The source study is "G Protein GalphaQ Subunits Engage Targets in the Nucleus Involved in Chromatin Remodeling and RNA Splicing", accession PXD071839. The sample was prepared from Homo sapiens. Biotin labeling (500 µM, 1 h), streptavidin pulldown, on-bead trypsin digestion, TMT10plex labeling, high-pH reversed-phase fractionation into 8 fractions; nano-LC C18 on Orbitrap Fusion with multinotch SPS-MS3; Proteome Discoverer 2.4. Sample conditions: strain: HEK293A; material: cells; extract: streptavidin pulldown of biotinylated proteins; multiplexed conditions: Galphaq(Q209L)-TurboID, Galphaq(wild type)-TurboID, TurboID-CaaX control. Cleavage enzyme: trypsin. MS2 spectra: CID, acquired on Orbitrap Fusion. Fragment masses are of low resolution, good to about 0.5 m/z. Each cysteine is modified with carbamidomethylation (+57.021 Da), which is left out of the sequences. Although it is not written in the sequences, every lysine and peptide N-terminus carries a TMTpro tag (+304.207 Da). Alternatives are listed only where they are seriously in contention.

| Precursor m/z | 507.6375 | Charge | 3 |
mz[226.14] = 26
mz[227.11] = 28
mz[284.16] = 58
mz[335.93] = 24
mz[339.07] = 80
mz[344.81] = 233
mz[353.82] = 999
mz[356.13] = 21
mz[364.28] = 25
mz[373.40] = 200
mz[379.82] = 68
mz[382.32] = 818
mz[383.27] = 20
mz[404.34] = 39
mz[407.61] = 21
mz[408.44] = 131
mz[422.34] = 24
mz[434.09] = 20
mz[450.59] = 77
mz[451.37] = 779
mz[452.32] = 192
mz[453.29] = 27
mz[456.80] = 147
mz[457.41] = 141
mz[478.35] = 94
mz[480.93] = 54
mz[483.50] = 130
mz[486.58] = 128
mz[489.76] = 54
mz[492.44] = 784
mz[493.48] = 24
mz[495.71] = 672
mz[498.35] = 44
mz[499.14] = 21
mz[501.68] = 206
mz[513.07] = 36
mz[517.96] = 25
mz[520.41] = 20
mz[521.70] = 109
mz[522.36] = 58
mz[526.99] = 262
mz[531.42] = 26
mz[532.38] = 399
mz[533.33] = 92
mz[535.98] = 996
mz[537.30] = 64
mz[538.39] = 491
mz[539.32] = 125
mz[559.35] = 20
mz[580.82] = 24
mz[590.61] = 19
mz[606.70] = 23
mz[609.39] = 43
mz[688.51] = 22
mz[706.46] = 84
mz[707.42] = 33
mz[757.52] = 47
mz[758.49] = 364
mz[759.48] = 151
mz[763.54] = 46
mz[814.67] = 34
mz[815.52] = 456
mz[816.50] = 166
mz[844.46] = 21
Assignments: y1 +K (451.37), y2 +S (538.39), y3 +A (609.39), y4 +P (706.46), y4^2 (353.82), y5 +G (763.54), y5^2 (382.32), y7^2 +PE (495.71), b1 +V (404.34), b2 +Q (532.38), b4 +PE (758.49), b4^2 (379.82), b5 +G (815.52), b5^2 (408.44), b6^2 +P (456.80), b7^2 +A (492.44), b8^2 +S (535.98), y4-H2O (688.51), y4-H2O^2 (344.81), y5-H2O^2 (373.40), b7-H2O^2 (483.50), b8-H2O^2 (526.99), precursor-H2O^3 (501.68), y1+i (452.32), b2+i (533.33), y2+i (539.32), y4+i (707.42), b4+i (759.48), b5+i (816.50)
Suggested sequence: VQPEGPASK 0.99
PTMs: only the fixed ones; Molecular formula: C55[13C]14H115N13[15N]4O20; Calculated mass: 1519.8855 Da; Intensity explained: 86%; Bonds covered: 7 of 8; Organism: Homo sapiens; Residues whose order the peaks leave open: P3-E4